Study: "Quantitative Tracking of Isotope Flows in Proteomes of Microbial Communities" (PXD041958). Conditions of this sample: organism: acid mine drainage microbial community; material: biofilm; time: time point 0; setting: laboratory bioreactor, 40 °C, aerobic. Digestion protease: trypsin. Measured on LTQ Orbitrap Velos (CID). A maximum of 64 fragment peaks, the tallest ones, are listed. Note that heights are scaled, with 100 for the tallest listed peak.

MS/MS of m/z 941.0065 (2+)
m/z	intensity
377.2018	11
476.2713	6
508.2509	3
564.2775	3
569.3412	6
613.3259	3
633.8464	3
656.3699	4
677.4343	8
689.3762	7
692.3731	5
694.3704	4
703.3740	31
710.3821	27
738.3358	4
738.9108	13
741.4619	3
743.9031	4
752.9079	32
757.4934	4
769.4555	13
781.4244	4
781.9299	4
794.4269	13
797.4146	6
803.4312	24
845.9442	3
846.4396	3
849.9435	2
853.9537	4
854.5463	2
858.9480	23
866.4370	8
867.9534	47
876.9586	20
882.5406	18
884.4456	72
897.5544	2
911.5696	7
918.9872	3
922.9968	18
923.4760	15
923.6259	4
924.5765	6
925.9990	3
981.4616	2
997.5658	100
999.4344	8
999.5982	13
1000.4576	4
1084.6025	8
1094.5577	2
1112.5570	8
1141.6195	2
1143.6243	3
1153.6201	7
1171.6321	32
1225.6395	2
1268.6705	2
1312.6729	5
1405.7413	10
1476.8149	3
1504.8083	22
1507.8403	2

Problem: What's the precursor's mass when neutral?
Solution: Evaluating 2 × (m/z − 1.00728) gives 1879.998 Da.

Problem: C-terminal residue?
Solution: Lysine, K.

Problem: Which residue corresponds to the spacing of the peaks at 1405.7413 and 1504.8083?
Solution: The gap is 99.0670, which matches valine (V), residue mass 99.0684.

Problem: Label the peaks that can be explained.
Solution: 377.20 (y3+), 476.27 (y4+), 564.28 (PHVTE internal), 569.34 (b5+), 613.33 (y5+), 656.37 (b6+), 692.37 (y6-H2O+), 694.37 (b13-H2O++), 703.37 (b13++), 710.38 (y6+), 741.46 (a7+), 743.90 (b14-H2O++), 752.91 (b14++), 769.46 (b7+), 794.43 (b15-H2O++), 797.41 (y7+), 803.43 (b15++), 854.55 (a8+), 858.95 (b16-H2O++), 866.44 (y8-H2O+), 867.95 (b16++), 882.54 (b8+), 884.45 (y8+), 981.46 (y9-H2O+), 997.57 (b9+), 1084.60 (b10+), 1112.56 (y10+), 1153.62 (b11-H2O+), 1171.63 (b11+), 1225.64 (y11+), 1312.67 (y12+), 1405.74 (b13+), 1476.81 (a14+), 1504.81 (b14+)

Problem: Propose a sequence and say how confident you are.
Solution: VREALSIIDSSPHVTEK - 99%

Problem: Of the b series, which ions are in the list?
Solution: b5, b6, b7, b8, b9, b10, b11, b13, b14, b15 and b16.